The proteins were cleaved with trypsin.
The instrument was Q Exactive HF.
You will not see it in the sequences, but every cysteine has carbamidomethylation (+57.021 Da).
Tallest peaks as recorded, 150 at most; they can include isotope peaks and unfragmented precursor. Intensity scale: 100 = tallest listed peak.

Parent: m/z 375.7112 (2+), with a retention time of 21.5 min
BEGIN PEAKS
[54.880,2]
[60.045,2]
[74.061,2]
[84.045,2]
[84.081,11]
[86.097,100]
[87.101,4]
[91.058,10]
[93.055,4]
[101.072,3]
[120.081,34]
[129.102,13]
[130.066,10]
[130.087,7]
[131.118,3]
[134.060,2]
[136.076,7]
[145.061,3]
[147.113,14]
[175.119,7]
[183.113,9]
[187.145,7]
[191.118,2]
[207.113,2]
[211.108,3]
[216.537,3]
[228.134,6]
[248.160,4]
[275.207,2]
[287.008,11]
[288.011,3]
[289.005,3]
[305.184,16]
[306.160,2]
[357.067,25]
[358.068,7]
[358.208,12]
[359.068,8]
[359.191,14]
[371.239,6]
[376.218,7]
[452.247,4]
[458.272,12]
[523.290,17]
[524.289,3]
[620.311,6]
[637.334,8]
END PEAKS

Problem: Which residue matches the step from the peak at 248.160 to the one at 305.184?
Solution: Spacing 57.024 -> glycine (G), residue mass 57.021.

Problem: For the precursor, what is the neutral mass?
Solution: By the relation M = (m/z − 1.00728) × 2, M is 749.408 Da.

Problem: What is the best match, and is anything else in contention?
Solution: LNAFGTK
Reliability: high, 99%

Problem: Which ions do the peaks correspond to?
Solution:
mz,ion
74.061,imm(T)
84.081,imm(K-NH3)
86.097,imm(L/I)
87.101,imm(L/I) isotope
120.081,imm(F)
129.102,y1-H2O
130.087,y1-NH3
147.113,y1
211.108,b2-NH3
228.134,b2
248.160,y2
305.184,y3
452.247,y4
523.290,y5
524.289,y5 isotope
620.311,y6-NH3
637.334,y6

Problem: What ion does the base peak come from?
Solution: The identity of the m/z 86.097 peak is imm(L/I): the immonium ion of leucine or isoleucine.

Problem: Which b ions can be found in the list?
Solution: b2.

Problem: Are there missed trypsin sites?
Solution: No, none.

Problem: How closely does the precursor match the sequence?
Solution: The error is +0.9 ppm relative to the theoretical m/z of 375.7109.